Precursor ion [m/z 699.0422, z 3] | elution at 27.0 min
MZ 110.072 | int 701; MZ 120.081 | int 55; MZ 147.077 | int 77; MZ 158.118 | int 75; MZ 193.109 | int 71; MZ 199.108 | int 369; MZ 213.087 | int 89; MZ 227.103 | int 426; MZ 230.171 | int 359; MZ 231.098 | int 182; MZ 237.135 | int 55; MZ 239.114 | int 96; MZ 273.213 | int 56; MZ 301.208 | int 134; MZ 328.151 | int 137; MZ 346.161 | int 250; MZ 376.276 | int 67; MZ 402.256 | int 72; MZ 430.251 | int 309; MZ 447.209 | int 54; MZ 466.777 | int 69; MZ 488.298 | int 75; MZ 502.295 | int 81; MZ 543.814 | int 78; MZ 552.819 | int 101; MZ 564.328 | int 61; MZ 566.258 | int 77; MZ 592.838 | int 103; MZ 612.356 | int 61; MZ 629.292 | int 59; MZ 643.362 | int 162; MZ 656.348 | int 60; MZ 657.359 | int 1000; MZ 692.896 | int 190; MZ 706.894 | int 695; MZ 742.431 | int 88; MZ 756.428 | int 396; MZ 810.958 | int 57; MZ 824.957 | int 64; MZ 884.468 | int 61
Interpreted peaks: [(346.161, "y3 +PET"), (447.209, "y4 +T"), (301.208, "b1 +(tmt)-A"), (430.251, "b2 +E"), (656.348, "b4 +PE"), (564.328, "b6++ +K(tmt)N"), (592.838, "b7++ +G"), (657.359, "b8++ +E"), (706.894, "b9++ +V"), (756.428, "b10++ +V"), (824.957, "b11++ +H"), (231.098, "y2-H2O"), (328.151, "y3-H2O"), (566.258, "y5-H2O"), (273.213, "a1"), (402.256, "a2"), (199.108, "internal TP"), (227.103, "internal EP"), (237.135, "internal VH"), (239.114, "internal HT"), (884.468, "internal PEK(tmt)NGE"), (110.072, "imm(H)"), (230.171, "whole tag")]
Sequence: (tmt)-AEPEK(tmt)NGEVVHTPET - secure, 99%
Modifications: a TMT 6/10/11-plex tag on the N-terminus and a TMT 6/10/11-plex tag on K5
Matched intensity: 80%
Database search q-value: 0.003
From protein: Monocarboxylate transporter 4 (Slc16a3, P57787)
Protein positions: 454-468
Protein's organism: Mus musculus
Cleavage: one end was not made by the enzyme

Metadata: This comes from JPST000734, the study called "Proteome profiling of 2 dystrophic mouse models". Derived from Mus musculus. Sample details: strain: C57BL/6 background; material: tibialis anterior muscle; health: mixed: healthy and Duchenne muscular dystrophy models; time: 16 weeks of age; multiplexed genotypes: wild type, mdx, mdx52 (3 mice each); fraction: IEF fraction 45. Digest: trypsin. Acquired on Q Exactive with HCD.